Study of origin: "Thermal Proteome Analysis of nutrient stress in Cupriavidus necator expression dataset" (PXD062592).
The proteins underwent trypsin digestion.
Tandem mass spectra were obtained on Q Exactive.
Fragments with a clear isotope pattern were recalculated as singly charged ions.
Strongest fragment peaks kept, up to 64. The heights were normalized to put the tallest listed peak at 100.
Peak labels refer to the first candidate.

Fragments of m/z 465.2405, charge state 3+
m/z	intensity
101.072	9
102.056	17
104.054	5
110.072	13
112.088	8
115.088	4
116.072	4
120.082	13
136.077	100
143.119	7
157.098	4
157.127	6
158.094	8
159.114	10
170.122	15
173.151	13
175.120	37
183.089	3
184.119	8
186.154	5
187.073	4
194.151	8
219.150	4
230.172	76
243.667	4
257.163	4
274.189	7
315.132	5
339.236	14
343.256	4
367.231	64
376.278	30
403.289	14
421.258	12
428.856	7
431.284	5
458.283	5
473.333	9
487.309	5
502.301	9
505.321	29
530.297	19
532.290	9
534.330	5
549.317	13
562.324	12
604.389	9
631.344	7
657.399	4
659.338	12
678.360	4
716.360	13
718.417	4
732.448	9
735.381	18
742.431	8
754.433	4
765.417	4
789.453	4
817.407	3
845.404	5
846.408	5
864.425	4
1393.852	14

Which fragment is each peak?
101.07 immonium Q; 102.06 immonium E; 110.07 immonium H; 112.09 immonium R-17; 120.08 immonium F; 136.08 immonium Y; 158.09 y1-17; 175.12 y1; 184.12 b1^2+; 187.07 int. EG; 230.17 cleaved tag; 257.16 y2-17; 274.19 y2; 315.13 int. GEQ; 339.24 a1; 367.23 b1; 421.26 y3; 502.30 a2; 530.30 b2; 532.29 y4-17; 549.32 y4; 631.34 a3; 659.34 b3; 678.36 y5; 716.36 b4; 735.38 y6; 817.41 a5; 845.40 b5; 846.41 y7-18; 864.43 y7

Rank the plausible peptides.
[TMT6plex]-HYEGEQFVR
Match confidence: near certain
Competing matches: none